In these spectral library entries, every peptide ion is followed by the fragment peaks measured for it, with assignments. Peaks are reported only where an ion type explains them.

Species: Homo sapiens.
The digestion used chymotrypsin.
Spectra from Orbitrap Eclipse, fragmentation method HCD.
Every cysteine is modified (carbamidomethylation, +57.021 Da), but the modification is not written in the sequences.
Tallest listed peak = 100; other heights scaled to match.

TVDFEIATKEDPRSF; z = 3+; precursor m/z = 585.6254
120.081|5.3 (Imm-F)
166.086|2.8 (y1)
173.128|69.5 (a2)
201.123|11.3 (b2)
235.108|8.9 (y2-H2O)
316.151|3.1 (b3)
392.146|16.9 (int(DFE))
474.219|3.0 (int(TKED))
489.246|3.5 (y4-NH3)
505.231|4.3 (int(DFEI))
506.273|100.0 (y4)
525.764|2.1 (y9^2)
582.305|2.8 (y10^2)
621.299|2.0 (y5)
646.829|2.5 (y11^2)
720.363|4.0 (y12^2)
750.342|4.8 (y6)
777.876|14.5 (y13^2)
878.437|5.0 (y7)
979.483|9.8 (y8)
1163.604|4.6 (y10)
Match confidence: 0.99

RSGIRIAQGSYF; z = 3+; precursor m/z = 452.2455
120.081|100.0 (Imm-F)
136.076|76.4 (Imm-Y)
166.086|73.4 (y1)
285.678|5.8 (b5^2)
329.150|7.1 (y2)
342.220|3.2 (b6^2)
369.227|3.4 (b7-NH3^2)
377.739|10.5 (b7^2)
441.767|11.8 (b8^2)
461.767|6.1 (b9-NH3^2)
470.279|24.2 (b9^2)
504.789|36.7 (b10-H2O^2)
513.795|65.0 (b10^2)
553.323|5.7 (b5-NH3)
595.326|17.8 (b11^2)
666.405|6.3 (b6-NH3)
865.495|3.2 (b8-NH3)
1009.559|4.6 (b10-NH3)
1026.573|6.0 (b10)
Match confidence: 0.99

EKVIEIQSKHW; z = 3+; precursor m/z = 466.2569
159.092|45.8 (Imm-W)
205.097|20.9 (y1)
240.134|99.0 (b2-H2O)
258.145|20.6 (b2)
334.660|14.1 (y5-NH3^2)
339.202|48.3 (b3-H2O)
342.156|100.0 (y2)
342.202|21.8 (int(VIE))
357.215|24.2 (b3)
399.718|18.6 (y6^2)
452.286|30.4 (b4-H2O)
455.233|14.6 (y7-H2O^2)
464.245|21.0 (y7^2)
520.781|14.7 (y8^2)
557.284|52.4 (y4)
581.330|18.8 (b5-H2O)
599.337|17.6 (b5)
667.323|17.7 (y5-H2O)
668.317|68.1 (y5-NH3)
685.331|17.5 (y5)
798.417|28.6 (y6)
927.471|43.9 (y7)
Match confidence: 0.99

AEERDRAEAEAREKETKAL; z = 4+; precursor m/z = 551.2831
132.102|18.3 (y1)
173.092|6.6 (a2)
201.087|4.4 (b2)
203.139|18.5 (y2)
379.183|6.3 (b6^2)
462.225|4.1 (b12^3)
479.224|6.2 (b8^2)
534.623|2.7 (y14^3)
546.780|14.4 (p-H2O^4)
547.030|24.2 (p-NH3^4)
547.280|19.1 (p-NH3^4 13C)
547.937|5.8 (b14^3)
579.265|30.0 (b10^2)
590.952|11.0 (b15^3)
601.265|6.1 (b5)
624.638|11.1 (b16^3)
667.333|100.0 (b17^3)
691.012|37.1 (b18^3)
877.418|3.4 (b15-NH3^2)
927.945|3.1 (b16-NH3^2)
Match confidence: 0.99